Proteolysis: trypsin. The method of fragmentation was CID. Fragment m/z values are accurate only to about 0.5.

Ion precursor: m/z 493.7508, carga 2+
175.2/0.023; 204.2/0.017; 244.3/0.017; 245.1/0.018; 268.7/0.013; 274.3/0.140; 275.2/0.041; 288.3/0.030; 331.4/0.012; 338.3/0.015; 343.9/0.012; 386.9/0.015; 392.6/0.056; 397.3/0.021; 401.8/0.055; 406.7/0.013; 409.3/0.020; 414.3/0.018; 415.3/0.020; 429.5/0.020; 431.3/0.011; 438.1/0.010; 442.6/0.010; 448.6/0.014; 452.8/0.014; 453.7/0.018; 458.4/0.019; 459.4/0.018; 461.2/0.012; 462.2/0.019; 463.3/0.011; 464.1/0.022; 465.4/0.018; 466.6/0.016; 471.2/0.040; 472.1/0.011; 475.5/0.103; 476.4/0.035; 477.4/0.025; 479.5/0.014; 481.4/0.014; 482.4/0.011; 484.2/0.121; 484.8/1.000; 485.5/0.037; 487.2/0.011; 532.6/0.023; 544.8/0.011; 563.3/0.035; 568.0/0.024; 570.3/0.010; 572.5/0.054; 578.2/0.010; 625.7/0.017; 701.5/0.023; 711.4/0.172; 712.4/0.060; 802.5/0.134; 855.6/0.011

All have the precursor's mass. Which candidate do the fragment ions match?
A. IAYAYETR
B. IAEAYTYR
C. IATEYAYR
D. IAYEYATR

Choose C, IATEYAYR. Count the b and y ions that match: 5 for A, 4 for B, 9 for C and 5 for D.

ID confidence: 0.98
Explained peaks: 175.2 y1, 397.3 b4-H2O, 401.8 y6^2+, 484.8 precursor-H2O^2+, 572.5 y4, 701.5 y5, 802.5 y6